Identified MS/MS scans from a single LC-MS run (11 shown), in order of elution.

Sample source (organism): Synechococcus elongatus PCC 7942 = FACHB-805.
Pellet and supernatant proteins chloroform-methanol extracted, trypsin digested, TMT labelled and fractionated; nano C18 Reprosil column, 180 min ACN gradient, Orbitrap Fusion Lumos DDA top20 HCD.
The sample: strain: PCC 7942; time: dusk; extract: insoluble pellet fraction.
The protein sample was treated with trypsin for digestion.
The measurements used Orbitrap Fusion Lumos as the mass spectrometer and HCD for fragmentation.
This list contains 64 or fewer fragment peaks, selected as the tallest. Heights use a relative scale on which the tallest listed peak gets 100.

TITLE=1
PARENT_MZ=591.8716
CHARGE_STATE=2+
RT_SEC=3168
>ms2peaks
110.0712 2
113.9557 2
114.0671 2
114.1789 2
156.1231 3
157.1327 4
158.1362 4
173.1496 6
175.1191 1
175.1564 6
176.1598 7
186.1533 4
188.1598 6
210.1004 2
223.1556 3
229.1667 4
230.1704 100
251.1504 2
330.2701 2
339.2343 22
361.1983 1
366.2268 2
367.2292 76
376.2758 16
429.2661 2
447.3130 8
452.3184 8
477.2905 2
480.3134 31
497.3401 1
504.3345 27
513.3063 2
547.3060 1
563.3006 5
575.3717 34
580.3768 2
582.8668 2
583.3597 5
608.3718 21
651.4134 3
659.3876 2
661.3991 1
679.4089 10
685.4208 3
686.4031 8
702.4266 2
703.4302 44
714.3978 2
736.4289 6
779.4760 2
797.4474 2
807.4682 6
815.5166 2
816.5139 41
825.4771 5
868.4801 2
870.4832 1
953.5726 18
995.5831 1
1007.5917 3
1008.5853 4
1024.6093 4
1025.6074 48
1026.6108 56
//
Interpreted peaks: 376.28 -> y1 +K(+229.16); 447.31 -> y2 +A; 504.33 -> y3 +G; 575.37 -> y4 +A; 703.43 -> y5 +Q; 816.51 -> y6 +I; 367.23 -> b1 +(+229.16)-H; 480.31 -> b2 +I; 608.37 -> b3 +Q; 679.41 -> b4 +A; 736.43 -> b5 +G; 807.47 -> b6 +A; 686.40 -> y5-NH3; 661.40 -> b4-H2O; 339.23 -> a1; 452.32 -> a2; 580.38 -> a3; 651.41 -> a4; 779.48 -> a6; 582.87 -> p-H2O++; 583.36 -> p-NH3++; 110.07 -> imm. H; 230.17 -> tag ion
Match: (+229.16)-HIQAGAK(+229.16)
Reliability: near certain, 99%
Competing matches: none close

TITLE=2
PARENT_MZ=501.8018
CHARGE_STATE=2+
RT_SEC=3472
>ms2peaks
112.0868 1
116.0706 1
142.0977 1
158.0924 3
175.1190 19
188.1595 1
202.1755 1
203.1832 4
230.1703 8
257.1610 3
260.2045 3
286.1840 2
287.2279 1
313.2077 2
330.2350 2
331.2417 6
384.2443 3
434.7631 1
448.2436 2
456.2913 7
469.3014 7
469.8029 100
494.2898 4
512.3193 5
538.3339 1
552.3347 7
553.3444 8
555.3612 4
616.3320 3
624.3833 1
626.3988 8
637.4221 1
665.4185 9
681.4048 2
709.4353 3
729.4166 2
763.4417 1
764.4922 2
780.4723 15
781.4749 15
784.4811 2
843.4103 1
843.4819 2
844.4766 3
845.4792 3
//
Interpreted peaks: 175.12 -> y1 +R; 555.36 -> y5; 626.40 -> y6 +A; 448.24 -> b2 +(+229.16)-M(+15.99)A; 616.33 -> b4 +PA; 729.42 -> b5 +L; 158.09 -> y1-NH3; 257.16 -> y2-NH3; 538.33 -> y5-NH3; 384.24 -> b2-CH4SO; 552.33 -> b4-CH4SO; 665.42 -> b5-CH4SO; 764.49 -> b6-CH4SO; 469.80 -> p-CH4SO++; 112.09 -> imm. R-NH3; 230.17 -> tag ion
Match: (+229.16)-M(+15.99)APALVR
Reliability: near certain, 99%
Competing matches: none close

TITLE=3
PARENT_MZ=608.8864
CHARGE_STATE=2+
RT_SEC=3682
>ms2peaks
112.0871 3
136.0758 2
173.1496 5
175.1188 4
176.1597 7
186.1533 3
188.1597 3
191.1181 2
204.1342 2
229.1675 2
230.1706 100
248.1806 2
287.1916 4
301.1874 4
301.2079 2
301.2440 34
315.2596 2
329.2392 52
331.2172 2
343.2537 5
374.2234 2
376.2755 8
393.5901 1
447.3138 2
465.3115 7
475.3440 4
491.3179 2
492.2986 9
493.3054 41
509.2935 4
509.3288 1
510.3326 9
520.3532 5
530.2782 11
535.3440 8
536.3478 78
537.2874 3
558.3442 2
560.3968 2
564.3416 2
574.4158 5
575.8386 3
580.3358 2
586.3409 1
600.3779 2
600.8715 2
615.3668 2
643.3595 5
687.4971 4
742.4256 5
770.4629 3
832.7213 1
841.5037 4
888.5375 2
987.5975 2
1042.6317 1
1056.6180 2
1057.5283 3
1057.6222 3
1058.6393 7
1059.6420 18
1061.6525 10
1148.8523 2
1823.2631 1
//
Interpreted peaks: 376.28 -> y1 +K(+229.16); 475.34 -> y2 +V; 574.42 -> y3 +V; 687.50 -> y4 +I; 287.19 -> b1 +(+229.16)-G; 530.28 -> b3 +QD; 643.36 -> b4 +I; 742.43 -> b5 +V; 841.50 -> b6 +V; 615.37 -> a4; 600.38 -> p-NH3++; 230.17 -> tag ion; 600.87 -> p-NH3++ 13C
Match: (+229.16)-GQDIVVK(+229.16)
Reliability: very likely, 90%
Competing matches: none close

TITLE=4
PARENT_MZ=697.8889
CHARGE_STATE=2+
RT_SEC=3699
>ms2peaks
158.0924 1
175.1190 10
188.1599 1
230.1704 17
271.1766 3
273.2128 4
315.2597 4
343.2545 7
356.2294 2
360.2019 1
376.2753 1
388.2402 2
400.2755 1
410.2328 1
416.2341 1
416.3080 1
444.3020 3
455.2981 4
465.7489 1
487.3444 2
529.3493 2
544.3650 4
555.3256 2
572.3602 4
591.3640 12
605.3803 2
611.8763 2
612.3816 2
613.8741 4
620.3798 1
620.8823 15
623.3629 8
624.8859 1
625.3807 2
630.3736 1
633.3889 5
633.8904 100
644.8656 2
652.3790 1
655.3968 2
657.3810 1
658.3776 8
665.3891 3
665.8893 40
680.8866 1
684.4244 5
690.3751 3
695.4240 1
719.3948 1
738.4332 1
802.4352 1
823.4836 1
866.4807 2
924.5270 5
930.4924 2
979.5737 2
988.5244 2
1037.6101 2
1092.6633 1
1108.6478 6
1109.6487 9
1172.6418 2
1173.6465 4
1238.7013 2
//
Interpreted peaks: 175.12 -> y1 +R; 529.35 -> y4 +QII; 343.25 -> b1 +(+229.16)-L; 444.30 -> b2 +T; 572.36 -> b3 +Q; 719.39 -> b4 +M(+15.99); 158.09 -> y1-NH3; 271.18 -> y2-NH3; 612.38 -> y5-CH4SO; 988.52 -> y8-CH4SO; 655.40 -> b4-CH4SO; 802.44 -> b5-CH4SO; 930.49 -> b6-CH4SO; 315.26 -> a1; 416.31 -> a2; 544.37 -> a3; 665.89 -> p-CH4SO++; 230.17 -> tag ion
Match: (+229.16)-LTQM(+15.99)M(+15.99)QIIR
Reliability: very likely, 90%
Competing matches: none close

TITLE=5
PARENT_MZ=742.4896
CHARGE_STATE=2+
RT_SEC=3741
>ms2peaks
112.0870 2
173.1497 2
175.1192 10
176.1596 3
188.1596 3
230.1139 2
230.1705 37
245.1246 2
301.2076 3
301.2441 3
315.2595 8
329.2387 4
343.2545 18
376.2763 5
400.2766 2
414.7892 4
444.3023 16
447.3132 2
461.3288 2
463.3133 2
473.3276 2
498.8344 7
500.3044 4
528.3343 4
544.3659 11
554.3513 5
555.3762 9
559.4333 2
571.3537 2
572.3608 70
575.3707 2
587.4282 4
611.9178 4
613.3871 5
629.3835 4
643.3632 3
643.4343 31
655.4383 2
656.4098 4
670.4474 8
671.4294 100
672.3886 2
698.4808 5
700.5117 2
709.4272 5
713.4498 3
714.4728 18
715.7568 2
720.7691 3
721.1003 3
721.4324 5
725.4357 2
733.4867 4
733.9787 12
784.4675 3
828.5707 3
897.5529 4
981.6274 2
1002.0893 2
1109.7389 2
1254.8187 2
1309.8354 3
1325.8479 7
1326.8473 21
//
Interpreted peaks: 175.12 -> y1 +R; 656.41 -> y6; 784.47 -> y7 +Q; 897.55 -> y8 +I; 587.43 -> b1 +(+229.16)-K(+229.16); 700.51 -> b2 +I; 828.57 -> b3 +Q; 463.31 -> b4++ +P; 498.83 -> b5++ +A; 1109.74 -> b6 +L; 555.38 -> b6++; 611.92 -> b7++ +I; 655.44 -> b8++ +S; 245.12 -> y2-NH3; 559.43 -> a1; 733.49 -> p-H2O++; 733.98 -> p-NH3++; 112.09 -> imm. R-NH3; 230.17 -> tag ion
Match: (+229.16)-K(+229.16)IQPALISR
Reliability: very likely, 90%
Competing matches: none close

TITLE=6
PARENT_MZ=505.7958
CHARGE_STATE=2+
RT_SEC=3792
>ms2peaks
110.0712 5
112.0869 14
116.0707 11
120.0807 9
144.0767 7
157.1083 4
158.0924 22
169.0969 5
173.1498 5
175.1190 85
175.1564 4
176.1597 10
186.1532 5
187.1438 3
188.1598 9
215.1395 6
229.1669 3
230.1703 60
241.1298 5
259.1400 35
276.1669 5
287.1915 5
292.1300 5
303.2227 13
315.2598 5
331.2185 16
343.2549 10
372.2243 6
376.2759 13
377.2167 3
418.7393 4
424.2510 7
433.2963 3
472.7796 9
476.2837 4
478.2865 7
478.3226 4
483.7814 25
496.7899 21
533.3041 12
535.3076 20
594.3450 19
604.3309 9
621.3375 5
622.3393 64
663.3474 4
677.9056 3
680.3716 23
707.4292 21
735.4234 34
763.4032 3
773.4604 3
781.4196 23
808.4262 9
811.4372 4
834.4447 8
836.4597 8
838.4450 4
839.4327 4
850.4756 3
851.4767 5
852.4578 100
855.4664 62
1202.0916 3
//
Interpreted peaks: 175.12 -> y1 +R; 276.17 -> y2 +T; 476.28 -> y4 +SL; 533.30 -> y5 +G; 680.37 -> y6 +F; 331.22 -> b1 +(+229.16)-T; 478.29 -> b2 +F; 535.31 -> b3 +G; 622.34 -> b4 +S; 735.42 -> b5 +L; 157.11 -> y1-H2O; 158.09 -> y1-NH3; 259.14 -> y2-NH3; 372.22 -> y3-NH3; 663.35 -> y6-NH3; 604.33 -> b4-H2O; 303.22 -> a1; 594.35 -> a4; 707.43 -> a5; 496.79 -> p-H2O++; 187.14 -> internal LT-CO; 215.14 -> internal LT; 292.13 -> internal FGS; 112.09 -> imm. R-NH3; 120.08 -> imm. F; 230.17 -> tag ion
Match: (+229.16)-TFGSLTR
Reliability: near certain, 99%
Competing matches: none close

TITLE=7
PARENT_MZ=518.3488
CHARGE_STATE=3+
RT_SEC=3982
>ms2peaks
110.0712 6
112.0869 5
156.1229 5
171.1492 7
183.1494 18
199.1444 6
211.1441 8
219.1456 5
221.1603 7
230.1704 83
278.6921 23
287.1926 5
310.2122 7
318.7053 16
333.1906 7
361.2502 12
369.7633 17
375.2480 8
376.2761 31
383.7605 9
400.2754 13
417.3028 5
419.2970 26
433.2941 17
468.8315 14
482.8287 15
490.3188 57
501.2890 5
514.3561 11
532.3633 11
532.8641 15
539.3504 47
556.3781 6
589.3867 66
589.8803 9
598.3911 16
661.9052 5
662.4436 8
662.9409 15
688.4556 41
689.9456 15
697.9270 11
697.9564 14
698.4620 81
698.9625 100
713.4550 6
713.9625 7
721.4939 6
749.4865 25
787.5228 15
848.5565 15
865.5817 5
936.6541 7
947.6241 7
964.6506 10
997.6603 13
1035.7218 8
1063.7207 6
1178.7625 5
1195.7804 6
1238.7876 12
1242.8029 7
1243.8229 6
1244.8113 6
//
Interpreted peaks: 376.28 -> y1 +K(+229.16); 490.32 -> y2 +N; 589.39 -> y3 +V; 688.46 -> y4 +V; 787.52 -> y5 +V; 997.66 -> y7 +PI; 287.19 -> b1 +(+229.16)-G; 400.28 -> b2 +L; 556.38 -> b3 +R; 278.69 -> b3++; 383.76 -> b5++ +PI; 865.58 -> b6 +V; 433.29 -> b6++; 964.65 -> b7 +V; 482.83 -> b7++; 1063.72 -> b8 +V; 532.36 -> b8++; 539.35 -> b3-NH3; 318.71 -> b4-NH3++; 749.49 -> b5-NH3; 375.25 -> b5-NH3++; 848.56 -> b6-NH3; 947.62 -> b7-NH3; 936.65 -> a7; 1035.72 -> a8; 171.15 -> internal VV-CO; 183.15 -> internal PI-CO; 199.14 -> internal VV; 211.14 -> internal PI; 310.21 -> internal PIV; 112.09 -> imm. R-NH3; 230.17 -> tag ion
Match: (+229.16)-GLRPIVVVNK(+229.16)
Reliability: near certain, 99%
Competing matches: none close

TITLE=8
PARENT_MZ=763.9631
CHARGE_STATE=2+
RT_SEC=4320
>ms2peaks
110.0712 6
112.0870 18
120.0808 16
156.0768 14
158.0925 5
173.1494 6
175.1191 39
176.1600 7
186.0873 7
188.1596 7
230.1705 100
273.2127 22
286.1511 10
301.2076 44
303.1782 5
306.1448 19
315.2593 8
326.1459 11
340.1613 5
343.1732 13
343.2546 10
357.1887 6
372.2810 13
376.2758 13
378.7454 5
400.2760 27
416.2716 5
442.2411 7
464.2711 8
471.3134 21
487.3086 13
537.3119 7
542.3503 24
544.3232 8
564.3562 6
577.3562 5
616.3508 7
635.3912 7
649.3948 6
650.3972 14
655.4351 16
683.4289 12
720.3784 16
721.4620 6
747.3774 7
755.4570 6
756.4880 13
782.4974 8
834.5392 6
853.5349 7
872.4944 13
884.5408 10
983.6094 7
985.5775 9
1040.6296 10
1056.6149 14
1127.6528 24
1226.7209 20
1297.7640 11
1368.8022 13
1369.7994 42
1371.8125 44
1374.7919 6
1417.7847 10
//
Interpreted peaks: 175.12 -> y1 +R; 303.18 -> y2 +Q; 544.32 -> y5 +GLA; 872.49 -> y8 +TQV; 985.58 -> y9 +L; 1056.61 -> y10 +A; 1127.65 -> y11 +A; 1226.72 -> y12 +V; 301.21 -> b1 +(+229.16)-A; 400.28 -> b2 +V; 471.31 -> b3 +A; 542.35 -> b4 +A; 655.44 -> b5 +L; 756.49 -> b6 +T; 884.54 -> b7 +Q; 983.61 -> b8 +V; 1040.63 -> b9 +G; 158.09 -> y1-NH3; 286.15 -> y2-NH3; 357.19 -> y3-NH3; 273.21 -> a1; 372.28 -> a2; 755.46 -> p-NH3++; 112.09 -> imm. R-NH3; 230.17 -> tag ion
Match: (+229.16)-AVAALTQVGLAQR
Reliability: near certain, 99%
Competing matches: none close

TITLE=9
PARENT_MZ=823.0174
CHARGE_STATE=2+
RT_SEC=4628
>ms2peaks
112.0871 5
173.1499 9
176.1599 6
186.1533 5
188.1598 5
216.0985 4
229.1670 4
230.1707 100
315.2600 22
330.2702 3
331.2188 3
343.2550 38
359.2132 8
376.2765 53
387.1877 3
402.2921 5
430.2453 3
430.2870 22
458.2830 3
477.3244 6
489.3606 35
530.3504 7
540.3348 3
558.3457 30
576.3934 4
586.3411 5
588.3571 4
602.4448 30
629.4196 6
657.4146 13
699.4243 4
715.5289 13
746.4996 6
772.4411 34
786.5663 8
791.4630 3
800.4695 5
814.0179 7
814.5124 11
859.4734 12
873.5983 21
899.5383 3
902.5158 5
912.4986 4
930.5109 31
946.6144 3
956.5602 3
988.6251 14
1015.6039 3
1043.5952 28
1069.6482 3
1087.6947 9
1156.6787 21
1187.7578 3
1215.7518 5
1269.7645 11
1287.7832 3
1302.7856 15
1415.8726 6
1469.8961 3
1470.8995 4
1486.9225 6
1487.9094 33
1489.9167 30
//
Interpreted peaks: 376.28 -> y1 +K(+229.16); 489.36 -> y2 +I; 602.44 -> y3 +I; 715.53 -> y4 +I; 786.57 -> y5 +A; 873.60 -> y6 +S; 988.63 -> y7 +D; 1087.69 -> y8 +V; 1215.75 -> y9 +Q; 1302.79 -> y10 +S; 343.26 -> b1 +(+229.16)-L; 430.29 -> b2 +S; 558.35 -> b3 +Q; 657.41 -> b4 +V; 772.44 -> b5 +D; 859.47 -> b6 +S; 930.51 -> b7 +A; 1043.60 -> b8 +I; 1156.68 -> b9 +I; 1269.76 -> b10 +I; 540.33 -> b3-H2O; 912.50 -> b7-H2O; 315.26 -> a1; 402.29 -> a2; 530.35 -> a3; 629.42 -> a4; 902.52 -> a7; 1015.60 -> a8; 814.02 -> p-H2O++; 814.51 -> p-NH3++; 216.10 -> internal SQ; 387.19 -> internal DSAI; 230.17 -> tag ion
Match: (+229.16)-LSQVDSAIIIK(+229.16)
Reliability: near certain, 99%
Competing matches: none close

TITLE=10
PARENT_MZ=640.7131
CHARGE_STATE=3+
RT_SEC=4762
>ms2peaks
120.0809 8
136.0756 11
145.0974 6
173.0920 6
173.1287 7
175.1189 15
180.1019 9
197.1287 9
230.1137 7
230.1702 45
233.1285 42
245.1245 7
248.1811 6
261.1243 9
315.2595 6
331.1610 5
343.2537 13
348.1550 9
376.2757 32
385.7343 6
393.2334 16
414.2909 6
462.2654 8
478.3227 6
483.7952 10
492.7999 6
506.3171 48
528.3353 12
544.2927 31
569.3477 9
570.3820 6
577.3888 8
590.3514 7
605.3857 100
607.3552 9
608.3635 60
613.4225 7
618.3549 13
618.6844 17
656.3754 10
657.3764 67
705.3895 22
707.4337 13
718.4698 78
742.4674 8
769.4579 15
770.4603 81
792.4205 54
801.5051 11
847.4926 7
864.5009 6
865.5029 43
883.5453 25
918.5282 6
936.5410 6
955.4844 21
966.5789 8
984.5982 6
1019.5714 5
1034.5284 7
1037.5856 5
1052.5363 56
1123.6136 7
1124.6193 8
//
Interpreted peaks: 376.28 -> y1 +K(+229.16); 608.36 -> y3 +TM; 707.43 -> y4 +V; 865.50 -> y6 +GT; 936.54 -> y7 +A; 1037.59 -> y8 +T; 544.29 -> b3 +(+229.16)-QAD; 657.38 -> b4 +L; 770.46 -> b5 +L; 883.55 -> b6 +I; 984.60 -> b7 +T; 590.35 -> y3-H2O; 847.49 -> y6-H2O; 918.53 -> y7-H2O; 1019.57 -> y8-H2O; 966.58 -> b7-H2O; 742.47 -> a5; 230.11 -> internal TAG; 331.16 -> internal TAGT; 230.17 -> tag ion
Match: (+229.16)-QADLLITAGTVTMK(+229.16)
Reliability: near certain, 99%
Competing matches: none close

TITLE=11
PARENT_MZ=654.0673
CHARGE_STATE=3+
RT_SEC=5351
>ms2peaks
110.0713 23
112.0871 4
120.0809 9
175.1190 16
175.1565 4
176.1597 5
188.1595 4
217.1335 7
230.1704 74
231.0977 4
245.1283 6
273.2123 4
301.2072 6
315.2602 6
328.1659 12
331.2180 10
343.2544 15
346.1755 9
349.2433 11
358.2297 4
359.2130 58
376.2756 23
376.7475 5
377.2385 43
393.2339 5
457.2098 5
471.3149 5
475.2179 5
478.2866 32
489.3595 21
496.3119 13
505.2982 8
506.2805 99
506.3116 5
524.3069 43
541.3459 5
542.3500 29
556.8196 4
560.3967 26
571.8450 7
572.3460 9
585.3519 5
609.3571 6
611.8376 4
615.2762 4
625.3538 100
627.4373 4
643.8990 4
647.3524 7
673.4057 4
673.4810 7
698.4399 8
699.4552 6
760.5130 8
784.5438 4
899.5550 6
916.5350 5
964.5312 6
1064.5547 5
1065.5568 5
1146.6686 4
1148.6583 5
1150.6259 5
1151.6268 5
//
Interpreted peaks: 376.28 -> y1 +K(+229.16); 489.36 -> y2 +L; 560.40 -> y3 +A; 673.48 -> y4 +L; 760.51 -> y5 +S; 358.23 -> b1 +(+229.16)-Q; 471.31 -> b2 +I; 542.35 -> b3 +A; 899.56 -> b6 +IPF; 120.08 -> imm. F; 230.17 -> tag ion
Match: (+229.16)-QIAIPFTEASLALK(+229.16)
Reliability: near certain, 99%
Competing matches: none close